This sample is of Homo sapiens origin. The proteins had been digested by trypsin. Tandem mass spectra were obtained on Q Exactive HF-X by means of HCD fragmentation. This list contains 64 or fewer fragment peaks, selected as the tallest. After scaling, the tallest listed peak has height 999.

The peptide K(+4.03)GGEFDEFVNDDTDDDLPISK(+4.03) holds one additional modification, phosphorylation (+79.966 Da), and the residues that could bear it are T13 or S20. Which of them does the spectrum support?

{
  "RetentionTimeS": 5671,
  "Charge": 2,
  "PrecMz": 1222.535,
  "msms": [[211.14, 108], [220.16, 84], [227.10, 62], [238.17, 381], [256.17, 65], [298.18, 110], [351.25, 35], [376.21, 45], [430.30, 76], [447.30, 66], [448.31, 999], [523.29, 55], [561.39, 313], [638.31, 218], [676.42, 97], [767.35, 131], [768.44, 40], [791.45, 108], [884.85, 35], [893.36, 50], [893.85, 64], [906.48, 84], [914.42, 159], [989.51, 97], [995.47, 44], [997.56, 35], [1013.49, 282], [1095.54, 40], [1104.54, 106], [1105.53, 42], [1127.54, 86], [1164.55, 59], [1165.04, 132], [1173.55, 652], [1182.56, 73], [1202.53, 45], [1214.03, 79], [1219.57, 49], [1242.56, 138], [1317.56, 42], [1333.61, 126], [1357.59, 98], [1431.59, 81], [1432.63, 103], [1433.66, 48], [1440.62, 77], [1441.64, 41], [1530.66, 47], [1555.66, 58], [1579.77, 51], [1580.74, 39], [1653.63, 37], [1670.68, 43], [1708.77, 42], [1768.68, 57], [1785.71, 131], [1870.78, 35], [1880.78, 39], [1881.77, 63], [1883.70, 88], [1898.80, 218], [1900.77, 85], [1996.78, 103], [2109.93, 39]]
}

Putting the modification on T13 matches y2 at 238.17, y4 at 448.31 and y5 at 561.39; putting it on S20 does not. site: T13 | peptide: K(+4.03)GGEFDEFVNDDT(+79.97)DDDLPISK(+4.03).

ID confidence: almost certain, 99%
Ion assignments:
238.17  y2
351.25  y3
448.31  y4
561.39  y5
676.42  y6
791.45  y7
906.48  y8
1202.53  y10
1317.56  y11
1431.59  y12
1530.66  y13
376.21  b4
523.29  b5
638.31  b6
767.35  b7
914.42  b8
1013.49  b9
1127.54  b10
1242.56  b11
1357.59  b12
1653.63  b14
1768.68  b15
884.85  b15 2+
1883.70  b16
1996.78  b17
220.16  y2-H2O
430.30  y4-H2O
989.51  y9-H3PO4
1104.54  y10-H3PO4
1219.57  y11-H3PO4
1333.61  y12-H3PO4
1579.77  y14-H3PO4
1708.77  y15-H3PO4
995.47  b9-H2O
1440.62  b13-H3PO4
1555.66  b14-H3PO4
1670.68  b15-H3PO4
1785.71  b16-H3PO4
893.36  b16-H3PO4 2+
1898.80  b17-H3PO4
1173.55  precursor-H3PO4 2+
1214.03  precursor-NH3 2+
211.14  LP internal
298.18  PIS internal
893.85  b16-H3PO4 2+ 13C